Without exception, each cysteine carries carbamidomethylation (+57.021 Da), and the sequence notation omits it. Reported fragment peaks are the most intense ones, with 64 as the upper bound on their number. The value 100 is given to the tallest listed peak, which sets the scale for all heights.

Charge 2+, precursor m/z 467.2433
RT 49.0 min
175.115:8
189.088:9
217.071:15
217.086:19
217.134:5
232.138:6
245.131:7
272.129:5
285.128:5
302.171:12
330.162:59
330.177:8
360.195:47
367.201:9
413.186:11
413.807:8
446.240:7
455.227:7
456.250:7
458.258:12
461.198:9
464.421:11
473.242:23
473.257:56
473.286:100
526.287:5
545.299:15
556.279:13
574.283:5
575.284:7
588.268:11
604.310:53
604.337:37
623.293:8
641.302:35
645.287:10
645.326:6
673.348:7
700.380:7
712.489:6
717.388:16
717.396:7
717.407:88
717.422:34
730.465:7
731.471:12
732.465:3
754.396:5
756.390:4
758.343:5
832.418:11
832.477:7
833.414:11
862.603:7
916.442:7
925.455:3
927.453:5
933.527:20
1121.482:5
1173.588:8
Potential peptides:
1. TDLMLANR	99%
Monoisotopic mass: 932.4750 Da; Mass error: -3.1 ppm; Matched intensity: 51%; Bond coverage: 7 of 7; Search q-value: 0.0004; Organism: Fasciola hepatica; Observed mass: 932.472 Da; Stretches of unproven order: none
Assignments: 175.115 (y1) | 189.088 (a2) | 217.086 (b2) | 217.134 (internal LM-CO) | 245.131 (internal LM) | 272.129 (y2-NH3) | 302.171 (a3) | 330.162 (b3) | 360.195 (y3) | 456.250 (y4-NH3) | 461.198 (b4) | 473.286 (y4) | 556.279 (b5-H2O) | 574.283 (b5) | 604.310 (y5) | 645.326 (b6) | 700.380 (y6-NH3) | 717.407 (y6) | 832.418 (y7) | 833.414 (y7 isotope)

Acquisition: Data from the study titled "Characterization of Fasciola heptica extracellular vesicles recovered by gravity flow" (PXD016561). Taxonomy: Fasciola hepatica. Sample details: material: extracellular vesicles from excretory-secretory products; time: adult stage, 5 h culture; extract: gravity flow dialysis isolation. Proteolytic enzyme: trypsin.